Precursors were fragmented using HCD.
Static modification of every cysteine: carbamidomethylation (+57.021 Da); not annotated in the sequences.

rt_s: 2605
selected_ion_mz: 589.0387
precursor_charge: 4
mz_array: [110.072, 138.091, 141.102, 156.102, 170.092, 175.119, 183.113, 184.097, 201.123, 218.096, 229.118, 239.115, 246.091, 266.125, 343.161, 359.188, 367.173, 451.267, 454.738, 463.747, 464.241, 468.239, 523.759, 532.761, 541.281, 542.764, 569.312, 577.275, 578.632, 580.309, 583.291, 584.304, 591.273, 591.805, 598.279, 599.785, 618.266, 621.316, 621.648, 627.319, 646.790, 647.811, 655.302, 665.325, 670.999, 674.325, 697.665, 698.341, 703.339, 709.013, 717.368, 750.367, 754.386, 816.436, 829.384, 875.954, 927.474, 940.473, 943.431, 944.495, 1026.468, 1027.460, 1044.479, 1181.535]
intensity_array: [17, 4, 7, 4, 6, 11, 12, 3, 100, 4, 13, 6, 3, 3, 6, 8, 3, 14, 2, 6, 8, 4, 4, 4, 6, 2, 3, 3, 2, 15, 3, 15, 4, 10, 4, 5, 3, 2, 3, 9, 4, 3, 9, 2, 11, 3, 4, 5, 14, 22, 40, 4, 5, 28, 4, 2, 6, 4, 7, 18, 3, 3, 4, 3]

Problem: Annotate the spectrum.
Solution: 110.07: Imm-H | 175.12: y1 | 201.12: a2 | 218.10: NM-CO internal | 229.12: b2 | 239.12: TH internal | 246.09: NM internal | 266.13: HQ internal | 343.16: b3 | 359.19: y5 2+ | 367.17: THQ internal | 451.27: y3 | 463.75: y7-H2O 2+ | 464.24: y7-NH3 2+ | 541.28: y8 2+ | 577.28: b10-H2O 2+ | 580.31: y4 | 583.29: y9-NH3 2+ | 584.30: y14 3+ | 591.81: y9 2+ | 627.32: y15 3+ | 647.81: y10-NH3 2+ | 671.00: y16 3+ | 709.01: y17 3+ | 717.37: y5 | 754.39: y12 2+ | 816.44: y6 | 875.95: y14 2+ | 927.47: y7-NH3 | 940.47: y15 2+ | 943.43: b8 | 944.50: y7

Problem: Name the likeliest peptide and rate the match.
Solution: DLNMESRPVETHQVHEYLR (firm, 99%)

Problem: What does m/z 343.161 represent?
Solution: m/z 343.161 is b3: the first 3 residues (DLN), charge 1+.

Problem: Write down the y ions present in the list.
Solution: y1, y3, y4, y5, y6, y7, y8, y9, y12, y14, y15, y16 and y17.

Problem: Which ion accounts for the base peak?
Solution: m/z 201.123 = a2; the first 2 residues (DL), charge 1+, minus CO.